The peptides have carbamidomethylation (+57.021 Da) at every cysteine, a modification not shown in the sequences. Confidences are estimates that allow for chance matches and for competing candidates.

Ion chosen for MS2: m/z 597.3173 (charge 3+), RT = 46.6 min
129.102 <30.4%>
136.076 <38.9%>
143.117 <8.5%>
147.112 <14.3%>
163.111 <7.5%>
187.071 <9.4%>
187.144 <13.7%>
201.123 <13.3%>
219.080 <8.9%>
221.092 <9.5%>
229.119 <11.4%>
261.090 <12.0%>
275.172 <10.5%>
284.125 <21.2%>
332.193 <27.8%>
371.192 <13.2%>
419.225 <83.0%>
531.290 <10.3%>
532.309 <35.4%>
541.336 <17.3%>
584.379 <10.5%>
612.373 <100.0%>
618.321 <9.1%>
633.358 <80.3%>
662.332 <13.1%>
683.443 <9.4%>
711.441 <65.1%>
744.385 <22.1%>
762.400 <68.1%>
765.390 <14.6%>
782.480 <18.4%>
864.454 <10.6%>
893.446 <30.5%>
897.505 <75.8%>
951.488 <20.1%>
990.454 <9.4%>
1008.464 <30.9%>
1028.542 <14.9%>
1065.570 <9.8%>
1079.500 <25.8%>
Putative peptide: KLLDAAVADMETISGQK
Est. probability: 99%
Modifications: none
Calculated monoisotopic mass: 1788.9292 Da
Precursor error: +0.5 ppm
Cleavages seen: 12 of 16
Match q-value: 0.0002
Protein match: Large ribosomal subunit protein uL5 (rplE, B0MGU9)
Assigned peaks: 129.102 -> y1-H2O; 147.112 -> y1; 187.071 -> internal DA; 201.123 -> internal IS; 229.119 -> internal LD; 261.090 -> internal ME; 275.172 -> y2; 332.193 -> y3; 371.192 -> internal LDAA; 419.225 -> y4; 532.309 -> y5; 541.336 -> b5; 584.379 -> a6; 612.373 -> b6; 633.358 -> y6; 683.443 -> a7; 711.441 -> b7; 744.385 -> y7-H2O; 762.400 -> y7; 782.480 -> b8; 893.446 -> y8; 897.505 -> b9; 990.454 -> y9-H2O; 1008.464 -> y9; 1028.542 -> b10; 1079.500 -> y10

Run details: Organisms in this study: Anaerostipes caccae and Pseudoramibacter alactolyticus. Proteomics of the chain-elongating bacteria Pseudoramibacter alactolyticus and Anaerostipes caccae grown on lactate with added acetate. For P. alactolyticus, the effect of leaving out acetate on the soluble proteome was also tested by comparing cultures grown on lactate with and without acetate. Conditions of this sample: material: cells; time: mid-exponential phase. Cleavage enzyme: trypsin. Fragment spectra were generated by HCD and measured on Q Exactive.